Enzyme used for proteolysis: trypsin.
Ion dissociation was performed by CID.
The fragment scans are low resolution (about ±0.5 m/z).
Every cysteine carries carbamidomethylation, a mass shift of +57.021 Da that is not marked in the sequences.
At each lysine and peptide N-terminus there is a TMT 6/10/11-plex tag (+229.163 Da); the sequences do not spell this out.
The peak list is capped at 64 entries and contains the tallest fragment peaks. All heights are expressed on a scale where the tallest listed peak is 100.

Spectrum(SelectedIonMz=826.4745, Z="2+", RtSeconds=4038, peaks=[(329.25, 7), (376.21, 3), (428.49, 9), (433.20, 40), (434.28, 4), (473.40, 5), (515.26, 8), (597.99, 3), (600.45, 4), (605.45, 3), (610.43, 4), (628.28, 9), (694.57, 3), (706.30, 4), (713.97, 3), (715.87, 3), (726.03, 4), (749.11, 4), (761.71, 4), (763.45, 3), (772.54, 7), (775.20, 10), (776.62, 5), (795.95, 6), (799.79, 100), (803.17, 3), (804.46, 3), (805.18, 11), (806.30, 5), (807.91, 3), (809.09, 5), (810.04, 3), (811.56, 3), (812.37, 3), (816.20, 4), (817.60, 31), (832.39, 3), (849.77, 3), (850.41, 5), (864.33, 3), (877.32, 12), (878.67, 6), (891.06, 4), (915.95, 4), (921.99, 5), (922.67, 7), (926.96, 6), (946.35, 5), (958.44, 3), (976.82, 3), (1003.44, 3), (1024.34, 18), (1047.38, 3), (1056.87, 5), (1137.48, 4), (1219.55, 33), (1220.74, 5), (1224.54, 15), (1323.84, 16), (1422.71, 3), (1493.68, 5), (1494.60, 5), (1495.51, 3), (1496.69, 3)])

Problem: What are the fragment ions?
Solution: y(1) +K (376.21), y(2) +G (433.20), y(4) +GD (605.45), y(5) +T (706.30), y(7) +GN (877.32), y(8) +F (1024.34), y(9) +I (1137.48), y(10) +S (1224.54), y(11) +V (1323.84), b(1) +V (329.25), b(2) +V (428.49), b(3) +S (515.26), b(4) +I (628.28), b(5) +F (775.20), b(6) +G (832.39), b(7) +N (946.35), b(8) +T (1047.38), b(10) +GD (1219.55), b(4)-H2O (610.43), a(4) (600.45), a(6) (804.46), p-H2O(2+) (817.60), y(2)+i (434.28), b(10)+i (1220.74)

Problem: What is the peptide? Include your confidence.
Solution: VVSIFGNTGDGK
How sure: 99%

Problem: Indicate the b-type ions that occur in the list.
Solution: b1, b2, b3, b4, b5, b6, b7, b8 and b10.

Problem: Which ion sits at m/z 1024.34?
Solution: For m/z 1024.34, the assignment is y(8): the last 8 residues (FGNTGDGK), charge 1+.

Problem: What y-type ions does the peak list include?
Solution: y1, y2, y4, y5, y7, y8, y9, y10 and y11.

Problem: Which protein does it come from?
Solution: Zinc finger FYVE domain-containing protein 1 (Zfyve1, Q810J8), residues 182 to 193; number of other genes with the same peptide: 1.